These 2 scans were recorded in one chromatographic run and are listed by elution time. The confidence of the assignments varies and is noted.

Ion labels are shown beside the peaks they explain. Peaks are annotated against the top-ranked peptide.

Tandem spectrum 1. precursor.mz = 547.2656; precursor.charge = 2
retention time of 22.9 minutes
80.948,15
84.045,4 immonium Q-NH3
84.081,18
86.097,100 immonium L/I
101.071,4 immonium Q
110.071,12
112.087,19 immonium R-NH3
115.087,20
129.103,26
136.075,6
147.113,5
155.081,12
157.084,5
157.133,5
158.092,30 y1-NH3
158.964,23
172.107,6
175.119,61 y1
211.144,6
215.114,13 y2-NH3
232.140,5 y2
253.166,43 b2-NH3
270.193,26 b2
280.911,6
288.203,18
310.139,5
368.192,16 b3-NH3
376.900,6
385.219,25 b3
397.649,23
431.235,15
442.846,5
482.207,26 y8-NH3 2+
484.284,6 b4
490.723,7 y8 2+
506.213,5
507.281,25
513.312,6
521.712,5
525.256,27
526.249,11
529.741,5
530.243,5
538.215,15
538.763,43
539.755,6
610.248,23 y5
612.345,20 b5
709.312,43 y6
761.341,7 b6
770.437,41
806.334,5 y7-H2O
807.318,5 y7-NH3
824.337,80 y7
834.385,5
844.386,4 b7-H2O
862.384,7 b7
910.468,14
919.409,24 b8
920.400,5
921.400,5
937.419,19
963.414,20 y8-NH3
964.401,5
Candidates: {"IRDVQC[+45.9877]TGR": "fairly high, 90%"}

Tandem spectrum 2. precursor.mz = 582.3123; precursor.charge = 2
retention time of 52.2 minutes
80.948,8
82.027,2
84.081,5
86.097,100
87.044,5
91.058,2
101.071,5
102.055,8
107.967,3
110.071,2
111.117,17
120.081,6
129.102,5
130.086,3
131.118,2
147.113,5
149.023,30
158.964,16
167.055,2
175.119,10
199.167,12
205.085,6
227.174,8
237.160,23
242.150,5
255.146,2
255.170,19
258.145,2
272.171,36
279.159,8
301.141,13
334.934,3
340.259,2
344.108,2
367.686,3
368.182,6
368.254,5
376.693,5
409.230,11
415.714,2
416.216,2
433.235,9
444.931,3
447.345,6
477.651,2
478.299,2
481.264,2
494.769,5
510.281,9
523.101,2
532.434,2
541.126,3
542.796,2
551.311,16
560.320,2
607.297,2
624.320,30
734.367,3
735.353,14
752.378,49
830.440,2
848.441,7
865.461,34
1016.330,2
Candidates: none found

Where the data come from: Taxon: Homo sapiens. Linear TUBE pulldown from HEK293T lysates, SDS-PAGE with silver staining, HOIP band and above excised, in-gel trypsin digestion; nanoLC C18 1 h gradient on Q Exactive Plus, data-dependent top12 HCD. Sample conditions: strain: HEK293T; material: cells; extract: GST-linear TUBE pulldown, in-gel tryptic digest. The sample was digested using trypsin. The data were collected using HCD fragmentation.